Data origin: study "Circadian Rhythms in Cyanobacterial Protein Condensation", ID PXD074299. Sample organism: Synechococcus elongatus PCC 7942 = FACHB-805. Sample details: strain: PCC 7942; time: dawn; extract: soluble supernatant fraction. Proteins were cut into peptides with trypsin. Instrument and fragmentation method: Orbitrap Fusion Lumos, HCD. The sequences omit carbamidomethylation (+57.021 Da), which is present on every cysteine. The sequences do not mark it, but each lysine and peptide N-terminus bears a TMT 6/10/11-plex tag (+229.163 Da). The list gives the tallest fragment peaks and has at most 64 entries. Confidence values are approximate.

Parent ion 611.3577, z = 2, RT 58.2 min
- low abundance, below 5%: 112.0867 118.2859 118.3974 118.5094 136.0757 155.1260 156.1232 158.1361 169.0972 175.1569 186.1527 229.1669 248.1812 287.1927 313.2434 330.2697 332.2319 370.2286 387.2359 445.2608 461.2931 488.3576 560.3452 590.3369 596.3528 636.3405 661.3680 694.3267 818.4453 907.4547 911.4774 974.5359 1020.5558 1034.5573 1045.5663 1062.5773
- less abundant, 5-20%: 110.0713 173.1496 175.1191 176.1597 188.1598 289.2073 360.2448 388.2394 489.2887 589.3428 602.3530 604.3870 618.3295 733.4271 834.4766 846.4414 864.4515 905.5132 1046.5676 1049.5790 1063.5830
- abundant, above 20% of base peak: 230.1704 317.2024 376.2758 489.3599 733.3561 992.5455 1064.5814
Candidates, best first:
1. SATEN[Deamidated]LK	firm
Precursor mass error: -0.8 ppm
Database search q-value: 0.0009
Protein match: D-fructose 1,6-bisphosphatase class 2/sedoheptulose 1,7-bisphosphatase (Synpcc7942_0505, Q31QY2)
Residues: 150-156
Taxon: Synechococcus elongatus
Measured neutral mass: 1220.701 Da
Order taken from the database: none
What each peak is:
ion	m/z
whole tag	230.1704
a1+	289.2073
b1+	317.2024
a2+	360.2448
b2-H2O+	370.2286
y1+	376.2758
b2+	388.2394
a3+	461.2931
b3+	489.2887
y2+	489.3599
a4+	590.3369
p-H2O++	602.3530
y3+	604.3870
b4+	618.3295
b5+	733.3561
y4+	733.4271
a6+	818.4453
y5+	834.4766
b6+	846.4414
y6+	905.5132